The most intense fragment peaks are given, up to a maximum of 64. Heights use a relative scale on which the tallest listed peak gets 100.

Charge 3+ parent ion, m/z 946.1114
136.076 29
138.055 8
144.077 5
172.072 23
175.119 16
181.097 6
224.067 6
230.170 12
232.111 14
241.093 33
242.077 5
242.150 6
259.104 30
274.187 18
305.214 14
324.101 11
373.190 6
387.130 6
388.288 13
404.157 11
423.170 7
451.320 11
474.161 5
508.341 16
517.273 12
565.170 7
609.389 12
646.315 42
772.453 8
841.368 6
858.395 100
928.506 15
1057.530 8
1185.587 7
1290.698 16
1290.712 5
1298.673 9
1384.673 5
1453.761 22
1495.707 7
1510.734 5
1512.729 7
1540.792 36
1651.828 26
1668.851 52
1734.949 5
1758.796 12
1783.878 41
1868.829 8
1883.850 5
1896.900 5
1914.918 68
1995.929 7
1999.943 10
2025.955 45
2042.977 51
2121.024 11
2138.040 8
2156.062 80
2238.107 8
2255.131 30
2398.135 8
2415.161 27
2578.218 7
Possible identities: {"NGSYC(+57.02)VLQMDQSYK(+304.21)PDENEVR": "confident, 99%"}
Monoisotopic mass: 2835.3128 Da | Precursor error: -0.2 ppm | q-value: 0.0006 | Measured neutral mass: 2835.312 Da | Order not fixed by the main ion series: N1-G2, P15-D16, N18-E19
Identified fragments: 175.12 y1+, 274.19 y2+, 517.27 y4+, 646.32 y5+, 858.40 y7+, 1290.70 y8+, 1453.76 y9+, 1540.79 y10+, 1668.85 y11+, 1783.88 y12+, 1914.92 y13+, 2042.98 y14+, 2156.06 y15+, 2255.13 y16+, 2415.16 y17+, 2578.22 y18+, 172.07 b2+, 259.10 b3+, 841.37 y7-NH3+, 1651.83 y11-NH3+, 1896.90 y13-H2O+, 2025.96 y14-NH3+, 2138.04 y15-H2O+, 2238.11 y16-NH3+, 2398.14 y17-NH3+, 241.09 b3-H2O+, 242.08 b3-NH3+, 404.16 b4-H2O+, 565.17 b5-NH3+, 144.08 a2+, 242.15 int LQ, 324.10 int YC(+57.02), 373.19 int C(+57.02)VL, 423.17 int YC(+57.02)V, 136.08 immonium Y, 305.21 cleaved tag

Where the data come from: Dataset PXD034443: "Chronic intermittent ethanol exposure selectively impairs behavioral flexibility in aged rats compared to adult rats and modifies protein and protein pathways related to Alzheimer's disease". Sample source (organism): Rattus norvegicus. Proteins were cut into peptides with trypsin. The instrument used was Q Exactive HF.